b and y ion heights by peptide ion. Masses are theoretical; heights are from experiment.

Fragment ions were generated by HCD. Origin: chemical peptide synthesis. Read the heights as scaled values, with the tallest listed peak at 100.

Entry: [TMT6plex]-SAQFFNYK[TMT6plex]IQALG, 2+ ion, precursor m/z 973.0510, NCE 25
  317.202	10.0% "b1"
  388.239	11.0% "b2"
  516.298	17.0% "b3"
  663.366	14.0% "b4"
  722.903	29.0% "b8 2+"
  779.445	41.0% "b9 2+"
  810.435	8.0% "b5"
  843.474	58.0% "b10 2+"
  858.561	8.0% "y6"
  878.993	76.0% "b11 2+"
  924.478	7.0% "b6"
  935.535	100.0% "b12 2+"
  1087.541	4.0% "b7"
  1135.667	7.0% "y8"
  1282.736	7.0% "y9"
  1429.804	4.0% "y10"
  1628.900	2.0% "y12"

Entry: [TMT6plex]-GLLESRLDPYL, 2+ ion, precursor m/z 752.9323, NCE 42
  287.192	21.0% "b1"
  295.165	10.0% "y2"
  392.218	9.0% "y3"
  400.276	36.0% "b2"
  443.271	33.0% "b6 2+"
  499.813	5.0% "b7 2+"
  507.245	1.0% "y4"
  513.360	28.0% "b3"
  557.327	100.0% "b8 2+"
  605.853	1.0% "b9 2+"
  642.402	29.0% "b4"
  729.434	7.0% "b5"
  863.462	4.0% "y7"
  885.536	4.0% "b6"
  992.505	1.0% "y8"
  1105.589	2.0% "y9"
  1113.646	1.0% "b8"

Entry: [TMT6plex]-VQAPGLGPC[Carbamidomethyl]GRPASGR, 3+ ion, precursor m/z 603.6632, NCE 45
  175.119	59.0% "y1"
  232.140	8.0% "y2"
  244.135	2.0% "y5 2+"
  319.172	7.0% "y3"
  322.185	1.0% "y6 2+"
  329.239	63.0% "b1"
  350.696	4.0% "y7 2+"
  390.210	6.0% "y4"
  430.711	1.0% "y8 2+"
  457.297	100.0% "b2"
  479.238	5.0% "y9 2+"
  487.262	84.0% "y5"
  507.749	6.0% "y10 2+"
  528.334	80.0% "b3"
  564.291	4.0% "y11 2+"
  592.801	4.0% "y12 2+"
  625.387	8.0% "b4"
  641.328	36.0% "y13 2+"
  676.846	11.0% "y14 2+"
  682.409	66.0% "b5"
  700.385	2.0% "y7"
  740.875	4.0% "y15 2+"
  789.425	2.0% "b14 2+"
  795.493	7.0% "b6"
  817.935	2.0% "b15 2+"
  852.514	12.0% "b7"
  860.416	2.0% "y8"
  957.468	2.0% "y9"
  1014.490	3.0% "y10"
  1127.574	3.0% "y11"
  1281.648	4.0% "y13"